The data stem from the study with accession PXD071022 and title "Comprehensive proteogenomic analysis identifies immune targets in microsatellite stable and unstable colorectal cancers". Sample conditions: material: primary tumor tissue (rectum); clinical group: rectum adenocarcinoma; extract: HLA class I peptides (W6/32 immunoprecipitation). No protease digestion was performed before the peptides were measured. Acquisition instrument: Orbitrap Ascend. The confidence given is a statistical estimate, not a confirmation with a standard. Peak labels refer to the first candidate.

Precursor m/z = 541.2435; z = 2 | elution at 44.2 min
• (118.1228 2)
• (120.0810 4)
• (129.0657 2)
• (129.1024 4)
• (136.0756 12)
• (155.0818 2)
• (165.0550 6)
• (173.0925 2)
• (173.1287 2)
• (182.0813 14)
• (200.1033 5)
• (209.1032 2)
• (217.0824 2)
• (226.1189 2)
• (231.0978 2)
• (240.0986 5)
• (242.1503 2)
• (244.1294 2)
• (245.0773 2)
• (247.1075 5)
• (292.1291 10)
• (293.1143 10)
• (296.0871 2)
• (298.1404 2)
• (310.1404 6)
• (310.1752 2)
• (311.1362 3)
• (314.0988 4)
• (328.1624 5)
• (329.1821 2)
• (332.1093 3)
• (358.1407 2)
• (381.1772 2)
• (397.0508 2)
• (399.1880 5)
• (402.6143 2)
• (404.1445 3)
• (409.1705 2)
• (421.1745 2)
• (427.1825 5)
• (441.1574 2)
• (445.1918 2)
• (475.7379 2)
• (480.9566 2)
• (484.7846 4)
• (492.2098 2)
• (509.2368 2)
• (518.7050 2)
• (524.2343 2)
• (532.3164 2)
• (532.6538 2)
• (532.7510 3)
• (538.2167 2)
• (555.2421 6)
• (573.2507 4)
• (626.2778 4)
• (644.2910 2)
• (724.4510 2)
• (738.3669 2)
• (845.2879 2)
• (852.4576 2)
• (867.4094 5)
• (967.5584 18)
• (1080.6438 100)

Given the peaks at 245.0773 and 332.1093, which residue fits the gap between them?
Difference 87.0320, in line with serine (S) (residue mass 87.0320).

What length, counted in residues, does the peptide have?
The peptide is 9 residues long.

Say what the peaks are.
136.0756 is immonium Y | 182.0813 is y1 | 217.0824 is a2 | 245.0773 is b2 | 292.1291 is y2-H2O | 293.1143 is y2-NH3 | 310.1404 is y2 | 314.0988 is b3-H2O | 328.1624 is internal QAQ | 329.1821 is internal SLQ | 332.1093 is b3 | 421.1745 is y3-NH3 | 427.1825 is b4-H2O | 445.1918 is b4 | 492.2098 is y4-NH3 | 509.2368 is y4 | 555.2421 is b5-H2O | 573.2507 is b5 | 626.2778 is b6-H2O | 644.2910 is b6

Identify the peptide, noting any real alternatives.
EDSLQAQQY, firm

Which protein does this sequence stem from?
Spectrin alpha chain, non-erythrocytic 1 (SPTAN1, Q13813), residues 887 to 895.